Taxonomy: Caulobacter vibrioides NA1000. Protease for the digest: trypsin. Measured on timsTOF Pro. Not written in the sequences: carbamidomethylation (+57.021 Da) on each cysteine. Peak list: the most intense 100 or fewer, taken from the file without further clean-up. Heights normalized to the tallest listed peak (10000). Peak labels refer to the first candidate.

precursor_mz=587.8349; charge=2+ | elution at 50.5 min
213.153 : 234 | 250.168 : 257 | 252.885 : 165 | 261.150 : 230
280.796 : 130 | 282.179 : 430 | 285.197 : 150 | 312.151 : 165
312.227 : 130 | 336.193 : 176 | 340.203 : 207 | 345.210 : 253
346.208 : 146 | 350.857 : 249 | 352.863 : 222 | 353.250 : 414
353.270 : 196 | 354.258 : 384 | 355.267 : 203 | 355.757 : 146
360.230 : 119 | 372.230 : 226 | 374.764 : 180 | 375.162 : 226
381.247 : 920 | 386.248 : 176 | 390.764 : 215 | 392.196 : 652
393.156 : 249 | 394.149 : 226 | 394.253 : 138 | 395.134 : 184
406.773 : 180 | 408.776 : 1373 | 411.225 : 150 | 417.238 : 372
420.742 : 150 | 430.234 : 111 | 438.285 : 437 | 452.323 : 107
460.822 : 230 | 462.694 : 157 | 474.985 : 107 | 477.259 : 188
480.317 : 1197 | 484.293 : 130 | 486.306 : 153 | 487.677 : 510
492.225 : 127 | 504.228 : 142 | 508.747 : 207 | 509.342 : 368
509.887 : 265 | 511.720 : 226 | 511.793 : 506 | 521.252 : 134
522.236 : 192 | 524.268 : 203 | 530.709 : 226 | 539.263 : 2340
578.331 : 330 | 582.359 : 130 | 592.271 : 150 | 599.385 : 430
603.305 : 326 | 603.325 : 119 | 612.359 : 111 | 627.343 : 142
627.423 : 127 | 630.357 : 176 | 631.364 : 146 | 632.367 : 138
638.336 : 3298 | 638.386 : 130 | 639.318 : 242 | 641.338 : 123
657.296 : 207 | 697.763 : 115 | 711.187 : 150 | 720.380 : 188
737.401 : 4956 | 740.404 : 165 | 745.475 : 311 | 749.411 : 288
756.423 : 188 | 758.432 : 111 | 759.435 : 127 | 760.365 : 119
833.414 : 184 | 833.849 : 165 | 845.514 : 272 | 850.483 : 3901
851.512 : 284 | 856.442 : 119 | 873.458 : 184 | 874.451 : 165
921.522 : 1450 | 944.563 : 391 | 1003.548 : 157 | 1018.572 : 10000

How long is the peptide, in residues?
Residue count: 11.

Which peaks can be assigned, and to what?
392.196 y3, 539.263 y4, 638.336 y5, 737.401 y6, 850.483 y7, 921.522 y8, 1018.572 y9, 521.252 y4-H2O, 522.236 y4-NH3, 720.380 y6-NH3, 282.179 internal-PAL, 312.227 internal-LVV, 381.247 internal-VPAL, 393.156 internal-FMN, 480.317 internal-PALVV, 492.225 internal-VFMN

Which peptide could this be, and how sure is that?
GVPALVVFMNK [0.99]

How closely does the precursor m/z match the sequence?
Theoretical m/z = 587.8363, thus error = -2.3 ppm.

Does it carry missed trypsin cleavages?
No site was missed.

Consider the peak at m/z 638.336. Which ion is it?
At m/z 638.336: y5, corresponding to the last 5 residues (VFMNK), charge 1+.

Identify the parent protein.
Elongation factor Tu (tufA, Q99QM0), residues 127 to 137.